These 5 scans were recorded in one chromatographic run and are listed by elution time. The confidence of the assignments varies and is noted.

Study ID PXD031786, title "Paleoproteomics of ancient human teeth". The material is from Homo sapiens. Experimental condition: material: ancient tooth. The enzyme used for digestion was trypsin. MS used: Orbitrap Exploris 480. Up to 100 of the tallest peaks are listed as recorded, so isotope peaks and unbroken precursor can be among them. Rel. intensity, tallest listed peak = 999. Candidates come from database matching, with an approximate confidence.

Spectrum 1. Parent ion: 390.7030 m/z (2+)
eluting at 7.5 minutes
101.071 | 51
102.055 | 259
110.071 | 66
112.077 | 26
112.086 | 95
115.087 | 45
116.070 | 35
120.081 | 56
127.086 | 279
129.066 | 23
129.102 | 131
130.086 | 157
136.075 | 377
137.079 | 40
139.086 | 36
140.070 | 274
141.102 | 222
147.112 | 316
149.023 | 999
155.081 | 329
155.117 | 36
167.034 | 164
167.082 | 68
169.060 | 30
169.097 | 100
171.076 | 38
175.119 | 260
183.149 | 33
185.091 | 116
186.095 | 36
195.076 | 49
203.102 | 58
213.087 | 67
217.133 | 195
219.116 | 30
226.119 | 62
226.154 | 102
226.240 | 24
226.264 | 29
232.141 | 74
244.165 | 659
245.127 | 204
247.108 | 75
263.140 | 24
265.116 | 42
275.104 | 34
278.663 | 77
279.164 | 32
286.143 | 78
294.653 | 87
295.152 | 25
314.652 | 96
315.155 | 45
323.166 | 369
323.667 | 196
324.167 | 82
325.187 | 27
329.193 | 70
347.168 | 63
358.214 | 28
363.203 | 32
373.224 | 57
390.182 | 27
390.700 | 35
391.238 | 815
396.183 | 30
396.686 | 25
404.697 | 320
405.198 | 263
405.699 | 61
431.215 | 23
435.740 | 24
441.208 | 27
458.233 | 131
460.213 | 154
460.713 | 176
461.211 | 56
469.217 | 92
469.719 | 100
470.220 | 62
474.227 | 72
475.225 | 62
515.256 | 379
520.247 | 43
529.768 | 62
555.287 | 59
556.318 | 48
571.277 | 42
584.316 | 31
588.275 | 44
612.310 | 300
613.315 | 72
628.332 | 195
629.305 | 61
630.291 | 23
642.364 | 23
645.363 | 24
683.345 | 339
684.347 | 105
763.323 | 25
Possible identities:
1) PAGPPGER 98%
Intensity explained: 17% | Termini: one end was not made by the enzyme
Fragment matches: 175.12 y1 +R | 458.23 y4 +PGE | 555.29 y5 +P | 612.31 y6 +G | 683.35 y7 +A | 169.10 b2 +PA | 226.12 b3 +G | 441.21 y4-17 | 588.28 b7-18 | 141.10 a2 | 390.70 parent^2 | 102.06 imm. E | 112.09 imm. R-17 | 613.32 y6 M+1 | 684.35 y7 M+1

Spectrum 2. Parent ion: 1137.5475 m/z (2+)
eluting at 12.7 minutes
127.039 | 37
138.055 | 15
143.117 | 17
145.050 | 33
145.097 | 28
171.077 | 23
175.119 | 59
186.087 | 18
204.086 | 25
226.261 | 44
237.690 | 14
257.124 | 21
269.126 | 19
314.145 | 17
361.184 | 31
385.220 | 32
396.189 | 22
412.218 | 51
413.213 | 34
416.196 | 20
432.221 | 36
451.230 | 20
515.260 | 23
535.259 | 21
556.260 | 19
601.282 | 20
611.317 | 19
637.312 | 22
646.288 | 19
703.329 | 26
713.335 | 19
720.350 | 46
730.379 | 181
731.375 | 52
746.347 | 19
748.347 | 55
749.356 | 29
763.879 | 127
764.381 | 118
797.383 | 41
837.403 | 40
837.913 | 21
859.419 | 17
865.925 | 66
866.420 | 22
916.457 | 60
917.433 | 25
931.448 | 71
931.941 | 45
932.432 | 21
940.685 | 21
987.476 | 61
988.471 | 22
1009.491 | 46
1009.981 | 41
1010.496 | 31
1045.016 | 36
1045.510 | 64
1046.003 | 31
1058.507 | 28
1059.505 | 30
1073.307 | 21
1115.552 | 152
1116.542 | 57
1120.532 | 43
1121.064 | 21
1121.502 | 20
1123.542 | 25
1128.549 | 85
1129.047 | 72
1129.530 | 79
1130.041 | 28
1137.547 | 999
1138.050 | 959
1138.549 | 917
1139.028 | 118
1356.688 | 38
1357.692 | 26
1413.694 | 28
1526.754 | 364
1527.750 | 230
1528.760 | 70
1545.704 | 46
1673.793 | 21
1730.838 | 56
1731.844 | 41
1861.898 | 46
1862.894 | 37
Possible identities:
1) GQAGVMGFP(ox)GP(ox)KGAAGEP(ox)GKAGER 75%
Fragment matches: 175.12 y1 +R | 361.18 y3 +GE | 432.22 y4 +A | 730.38 y7 +P(ox)GK | 859.42 y8 +E | 916.46 y9 +G | 987.48 y10 +A | 1058.51 y11 +A | 1115.55 y12 +G | 1356.69 y14 +P(ox)K | 1413.69 y15 +G | 1526.75 y16 +P(ox) | 763.88 y16^2 | 1673.79 y17 +F | 837.40 y17^2 | 1730.84 y18 +G | 865.93 y18^2 | 1861.90 y19 +M | 931.45 y19^2 | 1009.49 y21^2 +GV | 1045.02 y22^2 +A | 186.09 b2 +GQ | 257.12 b3 +A | 314.15 b4 +G | 413.21 b5 +V | 601.28 b7 +MG | 748.35 b8 +F | 396.19 b5-17 | 385.22 a5 | 720.35 a8 | 1128.55 parent-18^2 | 1137.55 parent^2 | 171.08 int(P(ox)G) | 412.22 int(P(ox)GP(ox)K) | 749.36 b8 M+1 | 764.38 y16^2 M+1 | 866.42 y18^2 M+1 | 988.47 y10 M+1 | 1045.51 y22^2 M+1 | 1046.00 y22^2 M+2 | 1059.51 y11 M+1 | 1129.05 parent-18^2 M+1 | 1138.05 parent^2 M+1 | 1138.55 parent^2 M+2 | 1357.69 y14 M+1 | 1527.75 y16 M+1 | 1528.76 y16 M+2 | 1731.84 y18 M+1 | 1862.89 y19 M+1

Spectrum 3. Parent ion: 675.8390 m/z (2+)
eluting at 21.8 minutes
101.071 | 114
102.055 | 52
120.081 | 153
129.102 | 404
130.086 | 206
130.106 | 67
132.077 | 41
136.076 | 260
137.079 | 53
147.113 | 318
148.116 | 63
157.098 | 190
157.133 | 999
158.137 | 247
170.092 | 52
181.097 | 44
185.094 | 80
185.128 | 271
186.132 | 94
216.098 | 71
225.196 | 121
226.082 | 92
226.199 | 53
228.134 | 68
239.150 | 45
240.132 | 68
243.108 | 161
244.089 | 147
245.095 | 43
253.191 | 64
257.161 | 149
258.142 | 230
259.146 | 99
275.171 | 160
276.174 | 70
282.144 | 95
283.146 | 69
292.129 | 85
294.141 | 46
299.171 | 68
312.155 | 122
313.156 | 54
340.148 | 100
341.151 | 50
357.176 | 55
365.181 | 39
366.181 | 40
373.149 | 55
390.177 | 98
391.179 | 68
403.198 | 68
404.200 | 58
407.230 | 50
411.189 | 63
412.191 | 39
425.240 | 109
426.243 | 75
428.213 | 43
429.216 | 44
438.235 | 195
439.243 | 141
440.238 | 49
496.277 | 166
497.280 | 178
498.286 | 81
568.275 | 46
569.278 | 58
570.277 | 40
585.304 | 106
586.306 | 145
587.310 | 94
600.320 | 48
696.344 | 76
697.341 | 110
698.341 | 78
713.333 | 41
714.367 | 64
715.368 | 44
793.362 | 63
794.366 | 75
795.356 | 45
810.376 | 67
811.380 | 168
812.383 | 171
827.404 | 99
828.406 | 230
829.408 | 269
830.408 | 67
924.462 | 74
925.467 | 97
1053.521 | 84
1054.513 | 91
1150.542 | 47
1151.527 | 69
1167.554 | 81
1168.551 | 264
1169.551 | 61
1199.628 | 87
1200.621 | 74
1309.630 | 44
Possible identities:
1) ALNEINQ(-nh3)FYQK 35%
2) ALNEIN(-nh3)QFYQK 35%
Localization is not certain.
Fragment matches (top candidate): 147.11 y1 +K | 275.17 y2 +Q | 438.24 y3 +Y | 585.30 y4 +F | 810.38 y6 +NQ(-nh3) | 185.13 b2 +AL | 299.17 b3 +N | 428.21 b4 +E | 129.10 y1-18 | 130.09 y1-17 | 257.16 y2-18 | 258.14 y2-17 | 568.28 y4-17 | 282.14 b3-17 | 411.19 b4-17 | 157.13 a2 | 357.18 int(LNE) | 373.15 int(NQ(-nh3)F) | 101.07 imm. Q | 102.06 imm. E | 120.08 imm. F | 136.08 imm. Y | 130.11 y1-18 M+1 | 137.08 imm. Y M+1 | 148.12 y1 M+1 | 158.14 a2 M+1 | 186.13 b2 M+1 | 259.15 y2-17 M+1 | 276.17 y2 M+1

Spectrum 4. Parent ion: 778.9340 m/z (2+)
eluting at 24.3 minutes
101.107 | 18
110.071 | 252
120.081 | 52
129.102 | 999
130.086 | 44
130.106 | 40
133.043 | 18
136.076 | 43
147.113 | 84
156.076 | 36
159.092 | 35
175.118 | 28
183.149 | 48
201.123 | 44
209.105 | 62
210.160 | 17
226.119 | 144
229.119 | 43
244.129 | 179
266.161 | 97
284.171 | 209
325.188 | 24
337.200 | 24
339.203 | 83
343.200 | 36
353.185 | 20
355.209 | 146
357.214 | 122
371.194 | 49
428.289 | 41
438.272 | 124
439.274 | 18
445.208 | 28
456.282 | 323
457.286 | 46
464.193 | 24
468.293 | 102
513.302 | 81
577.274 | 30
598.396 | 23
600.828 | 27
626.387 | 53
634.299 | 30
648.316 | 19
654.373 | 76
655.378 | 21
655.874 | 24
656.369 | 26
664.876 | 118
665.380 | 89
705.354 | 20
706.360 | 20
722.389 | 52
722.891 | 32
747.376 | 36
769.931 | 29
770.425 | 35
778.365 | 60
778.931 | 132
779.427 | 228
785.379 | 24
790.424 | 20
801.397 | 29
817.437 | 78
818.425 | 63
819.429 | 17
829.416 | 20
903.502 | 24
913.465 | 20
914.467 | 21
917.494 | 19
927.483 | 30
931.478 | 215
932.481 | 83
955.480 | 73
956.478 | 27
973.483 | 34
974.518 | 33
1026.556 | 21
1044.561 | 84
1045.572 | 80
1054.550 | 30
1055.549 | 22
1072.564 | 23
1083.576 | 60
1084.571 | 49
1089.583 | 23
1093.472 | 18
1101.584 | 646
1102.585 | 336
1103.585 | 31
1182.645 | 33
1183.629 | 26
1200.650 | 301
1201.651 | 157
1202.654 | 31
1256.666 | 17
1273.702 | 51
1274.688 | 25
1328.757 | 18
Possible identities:
1) LDKVGINYWLAHK 99%
Intensity explained: 82% | Termini: one end was not made by the enzyme
Fragment matches: 147.11 y1 +K | 284.17 y2 +H | 355.21 y3 +A | 468.29 y4 +L | 654.37 y5 +W | 817.44 y6 +Y | 931.48 y7 +N | 1044.56 y8 +I | 1101.58 y9 +G | 1200.65 y10 +V | 600.83 y10^2 | 1328.76 y11 +K | 664.88 y11^2 | 722.39 y12^2 +D | 229.12 b2 +LD | 357.21 b3 +K | 456.28 b4 +V | 513.30 b5 +G | 626.39 b6 +I | 903.50 b8 +NY | 1089.58 b9 +W | 1273.70 b11 +LA | 129.10 y1-18 | 130.09 y1-17 | 266.16 y2-18 | 337.20 y3-18 | 1183.63 y10-17 | 656.37 y11-17^2 | 339.20 b3-18 | 438.27 b4-18 | 1256.67 b11-17 | 201.12 a2 | 428.29 a4 | 598.40 a6 | 769.93 parent-18^2 | 770.43 parent-17^2 | 778.93 parent^2 | 209.11 int(AH) | 244.13 int(DK) | 343.20 int(DKV) | 464.19 int(NYW) | 577.27 int(INYW) | 101.11 imm. K | 110.07 imm. H | 136.08 imm. Y | 159.09 imm. W | 130.11 y1-18 M+1 | 439.27 b4-18 M+1 | 457.29 b4 M+1 | 655.38 y5 M+1 | 665.38 y11^2 M+1 | 722.89 y12^2 M+1 | 779.43 parent^2 M+1 | 932.48 y7 M+1 | 1045.57 y8 M+1 | 1102.59 y9 M+1 | 1103.59 y9 M+2 | 1201.65 y10 M+1 | 1202.65 y10 M+2

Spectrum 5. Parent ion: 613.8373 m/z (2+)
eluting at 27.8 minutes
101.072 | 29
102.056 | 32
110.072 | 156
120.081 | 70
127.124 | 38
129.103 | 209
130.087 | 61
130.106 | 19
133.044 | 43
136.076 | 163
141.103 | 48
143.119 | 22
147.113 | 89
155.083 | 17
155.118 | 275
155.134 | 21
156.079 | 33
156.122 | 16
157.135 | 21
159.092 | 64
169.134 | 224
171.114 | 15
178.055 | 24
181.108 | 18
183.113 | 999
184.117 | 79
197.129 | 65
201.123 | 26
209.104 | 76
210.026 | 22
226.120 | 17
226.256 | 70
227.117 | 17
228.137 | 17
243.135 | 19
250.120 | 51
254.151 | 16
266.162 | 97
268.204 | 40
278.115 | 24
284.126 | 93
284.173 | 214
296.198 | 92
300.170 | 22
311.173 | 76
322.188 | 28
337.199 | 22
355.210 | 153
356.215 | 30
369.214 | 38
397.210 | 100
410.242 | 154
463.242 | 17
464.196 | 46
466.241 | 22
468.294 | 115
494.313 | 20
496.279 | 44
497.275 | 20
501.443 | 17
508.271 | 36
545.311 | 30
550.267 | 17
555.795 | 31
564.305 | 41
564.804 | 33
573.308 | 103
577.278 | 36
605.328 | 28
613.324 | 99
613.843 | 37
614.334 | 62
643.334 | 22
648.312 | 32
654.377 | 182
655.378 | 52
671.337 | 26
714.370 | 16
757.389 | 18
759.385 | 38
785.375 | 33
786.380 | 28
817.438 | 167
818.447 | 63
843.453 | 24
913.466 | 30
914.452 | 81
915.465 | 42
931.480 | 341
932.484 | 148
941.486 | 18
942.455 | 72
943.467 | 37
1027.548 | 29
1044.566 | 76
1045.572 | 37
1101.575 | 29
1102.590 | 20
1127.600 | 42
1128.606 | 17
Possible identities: unidentified